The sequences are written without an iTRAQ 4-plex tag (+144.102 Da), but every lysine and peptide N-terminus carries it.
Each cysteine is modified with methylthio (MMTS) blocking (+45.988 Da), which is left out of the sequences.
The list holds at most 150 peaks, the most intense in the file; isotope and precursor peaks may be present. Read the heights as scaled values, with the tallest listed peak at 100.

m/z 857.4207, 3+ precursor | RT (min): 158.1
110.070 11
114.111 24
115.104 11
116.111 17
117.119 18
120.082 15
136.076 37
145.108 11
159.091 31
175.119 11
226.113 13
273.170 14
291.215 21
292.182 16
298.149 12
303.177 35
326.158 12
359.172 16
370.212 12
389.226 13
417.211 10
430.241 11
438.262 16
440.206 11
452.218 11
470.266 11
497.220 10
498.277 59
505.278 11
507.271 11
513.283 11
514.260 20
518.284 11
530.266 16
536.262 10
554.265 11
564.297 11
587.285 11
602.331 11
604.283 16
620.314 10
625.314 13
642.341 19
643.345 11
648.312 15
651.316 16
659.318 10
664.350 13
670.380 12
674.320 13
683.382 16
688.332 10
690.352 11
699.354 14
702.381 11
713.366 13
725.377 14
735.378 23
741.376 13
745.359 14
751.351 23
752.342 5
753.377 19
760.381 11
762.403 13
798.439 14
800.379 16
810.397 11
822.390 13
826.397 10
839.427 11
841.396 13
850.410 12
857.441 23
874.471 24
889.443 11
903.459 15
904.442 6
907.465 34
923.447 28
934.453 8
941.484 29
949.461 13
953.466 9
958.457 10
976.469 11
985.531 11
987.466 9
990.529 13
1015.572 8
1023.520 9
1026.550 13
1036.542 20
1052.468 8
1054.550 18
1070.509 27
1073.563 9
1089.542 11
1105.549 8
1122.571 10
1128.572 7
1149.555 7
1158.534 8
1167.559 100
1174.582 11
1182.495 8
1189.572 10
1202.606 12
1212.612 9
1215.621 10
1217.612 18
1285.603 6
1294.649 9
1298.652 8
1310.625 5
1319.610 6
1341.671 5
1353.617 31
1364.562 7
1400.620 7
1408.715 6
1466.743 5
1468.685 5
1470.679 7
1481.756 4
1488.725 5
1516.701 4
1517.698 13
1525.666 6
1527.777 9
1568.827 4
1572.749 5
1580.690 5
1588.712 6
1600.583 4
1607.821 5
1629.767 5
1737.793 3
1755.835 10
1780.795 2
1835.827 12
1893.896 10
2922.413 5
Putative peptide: GAPQPSASTLYWPYGVFWDGAR
P(correct): 99%
Formula: C119[13C]3H168N29[15N]O32 | Explained intensity: 34% | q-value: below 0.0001 | Measured neutral mass: 2569.240 Da
Annotated peaks: reporter ion 114.111, reporter ion 115.104, reporter ion 116.111, reporter ion 117.119, F immonium 120.082, Y immonium 136.076, intact tag 145.108, W immonium 159.091, y1 175.119, b2 273.170, y3 303.177, int(PYGV) 417.211, b4 498.277, y5 604.283, b6-H2O 664.350, b7-H2O 735.378, y6 751.351, y7 850.410, y8-H2O 889.443, b9 941.484, b10-H2O 1036.542, b10 1054.550, y9 1070.509, y20^2 1149.555, y10 1167.559, b11 1217.612, y11 1353.617, y12 1516.701, y13 1629.767

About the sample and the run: Species: Acidithiobacillus ferrooxidans ATCC 53993. Recorded for this sample: strain: ATCC 53993; material: cells; itraq mix: control (114), adapted to 100 mM CdSO4 (115), 60 min shock in 75 mM CdSO4 (116). The protein sample was treated with trypsin for digestion. Tandem mass spectra were obtained on TripleTOF 5600.